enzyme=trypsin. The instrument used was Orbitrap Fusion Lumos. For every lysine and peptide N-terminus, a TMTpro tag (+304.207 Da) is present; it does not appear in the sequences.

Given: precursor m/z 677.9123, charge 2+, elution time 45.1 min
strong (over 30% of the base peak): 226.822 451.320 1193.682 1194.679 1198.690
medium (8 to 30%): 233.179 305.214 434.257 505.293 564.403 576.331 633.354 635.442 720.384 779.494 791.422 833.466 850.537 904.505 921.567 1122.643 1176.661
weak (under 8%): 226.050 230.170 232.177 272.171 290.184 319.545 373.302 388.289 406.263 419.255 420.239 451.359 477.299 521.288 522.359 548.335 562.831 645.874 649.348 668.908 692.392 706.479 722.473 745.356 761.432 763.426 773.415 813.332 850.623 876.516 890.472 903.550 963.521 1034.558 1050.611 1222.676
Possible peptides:
  EAAGSALK (99%)
Chemical formula: C47[13C]14H105N11[15N]4O18
Calculated mass: 1353.8113 Da
Bond coverage: 7 of 7
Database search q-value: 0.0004
Measured neutral mass: 1353.810 Da
Order taken from the database: none
Peak labels: y1 = 451.320, b1 = 434.257, b7 = 904.505, b6 = 791.422, b5 = 720.384, b3 = 576.331, y5 = 779.494, b2 = 505.293, y7 = 921.567, y3 = 635.442, y2 = 564.403, y6 = 850.537, intact tag = 305.214, b4 = 633.354, y4 = 722.473, a1 = 406.263, b6-H2O = 773.415, precursor-H2O 2+ = 668.908, a3 = 548.335, a6 = 763.426, a7 = 876.516, a2 = 477.299, a5 = 692.392, y7-H2O = 903.550